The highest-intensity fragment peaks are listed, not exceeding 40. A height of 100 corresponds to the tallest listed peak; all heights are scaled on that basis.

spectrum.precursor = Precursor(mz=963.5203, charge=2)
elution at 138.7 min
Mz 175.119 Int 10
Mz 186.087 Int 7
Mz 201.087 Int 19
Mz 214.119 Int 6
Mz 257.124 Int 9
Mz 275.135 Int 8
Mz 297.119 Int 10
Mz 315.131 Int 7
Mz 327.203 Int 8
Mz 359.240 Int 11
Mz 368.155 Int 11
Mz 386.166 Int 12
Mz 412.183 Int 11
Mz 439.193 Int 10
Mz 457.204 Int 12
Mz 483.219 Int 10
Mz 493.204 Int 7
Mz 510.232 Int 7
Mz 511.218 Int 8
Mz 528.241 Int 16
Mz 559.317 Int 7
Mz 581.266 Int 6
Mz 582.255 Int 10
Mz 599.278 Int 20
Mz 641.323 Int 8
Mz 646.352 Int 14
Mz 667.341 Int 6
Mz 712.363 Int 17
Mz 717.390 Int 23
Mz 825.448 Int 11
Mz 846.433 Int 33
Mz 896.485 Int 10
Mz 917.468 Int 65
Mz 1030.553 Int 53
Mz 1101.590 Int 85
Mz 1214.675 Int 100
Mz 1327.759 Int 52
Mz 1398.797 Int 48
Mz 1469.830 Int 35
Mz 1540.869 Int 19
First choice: AEGQAAAILAIAEASAEALR (99%)
Mods: none
Calculated mass: 1925.0218 Da
Mass error: +2.2 ppm
Intensity explained: 94%
Cleavages seen: 15 of 19
Protein: Putative membrane protein with protease subunit (Bd2675, Q6MJU3)
Protein positions: 227-246
Protein's organism: Bdellovibrio bacteriovorus
Observed mass: 1925.026 Da
Ions assigned:
Mz 175.119 Int 10 y1+
Mz 186.087 Int 7 internal-GQ
Mz 201.087 Int 19 b2+
Mz 214.119 Int 6 internal-AAA
Mz 257.124 Int 9 internal-GQA
Mz 275.135 Int 8 n/a
Mz 297.119 Int 10 internal-EGQ-H2O
Mz 315.131 Int 7 internal-EGQ
Mz 327.203 Int 8 internal-AAAI
Mz 359.240 Int 11 y3+
Mz 368.155 Int 11 b4-H2O+
Mz 386.166 Int 12 b4+
Mz 412.183 Int 11 n/a
Mz 439.193 Int 10 b5-H2O+
Mz 457.204 Int 12 b5+
Mz 483.219 Int 10 n/a
Mz 493.204 Int 7 n/a
Mz 510.232 Int 7 b6-H2O+
Mz 511.218 Int 8 b6-NH3+
Mz 528.241 Int 16 b6+
Mz 559.317 Int 7 y5+
Mz 581.266 Int 6 b7-H2O+
Mz 582.255 Int 10 b7-NH3+
Mz 599.278 Int 20 b7+
Mz 641.323 Int 8 n/a
Mz 646.352 Int 14 y6+
Mz 667.341 Int 6 n/a
Mz 712.363 Int 17 b8+
Mz 717.390 Int 23 y7+
Mz 825.448 Int 11 b9+
Mz 846.433 Int 33 y8+
Mz 896.485 Int 10 b10+
Mz 917.468 Int 65 y9+
Mz 1030.553 Int 53 y10+
Mz 1101.590 Int 85 y11+
Mz 1214.675 Int 100 y12+
Mz 1327.759 Int 52 y13+
Mz 1398.797 Int 48 y14+
Mz 1469.830 Int 35 y15+
Mz 1540.869 Int 19 y16+

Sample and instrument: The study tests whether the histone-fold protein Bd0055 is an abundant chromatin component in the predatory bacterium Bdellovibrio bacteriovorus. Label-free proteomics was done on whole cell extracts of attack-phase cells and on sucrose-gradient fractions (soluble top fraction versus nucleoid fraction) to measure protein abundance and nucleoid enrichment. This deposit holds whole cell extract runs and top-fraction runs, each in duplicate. Recorded for this sample: organism: Bdellovibrio bacteriovorus; material: cells; extract: whole cell extract; method: Q Exactive, HCD, 120 min gradient. Proteins were digested with trypsin. The peptide ions were fragmented by HCD.